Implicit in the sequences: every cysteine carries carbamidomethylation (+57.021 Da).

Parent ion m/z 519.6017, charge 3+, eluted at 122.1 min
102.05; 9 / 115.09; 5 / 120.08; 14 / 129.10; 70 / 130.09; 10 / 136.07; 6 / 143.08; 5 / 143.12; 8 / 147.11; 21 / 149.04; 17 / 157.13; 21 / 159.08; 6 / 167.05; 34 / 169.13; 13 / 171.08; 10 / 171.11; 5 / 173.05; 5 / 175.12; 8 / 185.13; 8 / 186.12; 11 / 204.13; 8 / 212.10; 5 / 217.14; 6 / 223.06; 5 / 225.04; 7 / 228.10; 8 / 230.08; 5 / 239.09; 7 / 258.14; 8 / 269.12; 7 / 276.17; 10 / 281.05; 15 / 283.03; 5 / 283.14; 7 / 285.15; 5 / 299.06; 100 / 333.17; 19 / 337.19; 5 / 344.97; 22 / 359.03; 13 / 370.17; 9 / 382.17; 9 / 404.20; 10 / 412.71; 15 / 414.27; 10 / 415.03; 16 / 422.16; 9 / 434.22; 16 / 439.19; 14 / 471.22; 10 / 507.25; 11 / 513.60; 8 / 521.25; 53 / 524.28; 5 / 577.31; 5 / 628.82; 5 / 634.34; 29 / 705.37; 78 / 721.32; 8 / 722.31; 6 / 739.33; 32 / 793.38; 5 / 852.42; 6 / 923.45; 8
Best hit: DGKP[Oxidation]GPNGIAISTGEK
Probability: 70%
Assigned peaks: 102.05 [E immonium]; 129.10 [y1-H2O]; 130.09 [y1-NH3]; 147.11 [y1]; 173.05 [b2]; 258.14 [y2-H2O]; 269.12 [int. GPN]; 283.14 [b3-H2O]; 285.15 [int. NGI]; 333.17 [y3]; 370.17 [b8²⁺]; 382.17 [int. P[Oxidation]GPN]; 434.22 [y4]; 439.19 [int. P[Oxidation]GPNG]; 471.22 [b5]; 513.60 [precursor-H2O³⁺]; 521.25 [y5]; 628.82 [y13²⁺]; 634.34 [y6]; 705.37 [y7]; 721.32 [b8-H2O]; 722.31 [b8-NH3]; 739.33 [b8]; 852.42 [b9]; 923.45 [b10]

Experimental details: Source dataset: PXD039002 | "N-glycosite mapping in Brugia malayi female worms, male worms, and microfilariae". organism=Brugia malayi. Conditions of this sample: material: whole worms; time: adult male; treatment: PNGase F deglycosylation in 18O water; extract: total tryptic peptides (no enrichment). Enzyme: trypsin. Tandem mass spectra were obtained on Q Exactive.